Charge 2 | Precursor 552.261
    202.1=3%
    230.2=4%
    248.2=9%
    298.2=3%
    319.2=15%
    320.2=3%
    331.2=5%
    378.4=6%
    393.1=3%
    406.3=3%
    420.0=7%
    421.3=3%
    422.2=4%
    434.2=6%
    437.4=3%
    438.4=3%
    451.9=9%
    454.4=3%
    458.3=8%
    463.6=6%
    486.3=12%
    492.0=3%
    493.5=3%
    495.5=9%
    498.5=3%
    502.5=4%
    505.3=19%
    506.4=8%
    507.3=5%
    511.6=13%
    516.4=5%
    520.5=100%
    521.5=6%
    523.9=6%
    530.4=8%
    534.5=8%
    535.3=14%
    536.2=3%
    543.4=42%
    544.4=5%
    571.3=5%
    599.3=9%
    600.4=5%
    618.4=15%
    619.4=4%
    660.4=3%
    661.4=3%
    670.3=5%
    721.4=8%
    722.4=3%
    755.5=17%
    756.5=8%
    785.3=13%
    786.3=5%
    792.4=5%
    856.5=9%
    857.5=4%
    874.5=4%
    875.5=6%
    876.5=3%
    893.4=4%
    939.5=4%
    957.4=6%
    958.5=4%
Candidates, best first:
#1 GGSM[Oxidation]HIADATK, 0.99
Molecular formula: C44H74N14O17S
Calculated monoisotopic mass: 1102.5077 Da
Matched intensity: 47%
Bonds covered: 9 of 10
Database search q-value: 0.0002
Observed mass: 1102.507 Da
Residues the ladder does not order: none
Ion assignments: 202.1 [b3]; 230.2 [y2-H2O]; 248.2 [y2]; 319.2 [y3]; 331.2 [b4-H2O]; 434.2 [y4]; 451.9 [y8²⁺]; 486.3 [b5 or y9-H2O²⁺]; 495.5 [y9²⁺]; 505.3 [y5]; 506.4 [y5+i]; 543.4 [precursor-H2O²⁺]; 571.3 [a6]; 599.3 [b6]; 618.4 [y6]; 619.4 [y6+i]; 670.3 [b7]; 755.5 [y7]; 756.5 [y7+i]; 785.3 [b8]; 786.3 [b8+i]; 856.5 [b9]; 857.5 [b9+i]; 939.5 [b10-H2O]; 957.4 [b10]; 958.5 [b10+i]

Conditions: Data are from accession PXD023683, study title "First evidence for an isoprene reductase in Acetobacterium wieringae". The peptides result from digestion with trypsin. Spectra from Orbitrap Fusion Lumos, fragmentation method HCD. MS2 resolution: low (0.5 m/z tolerance).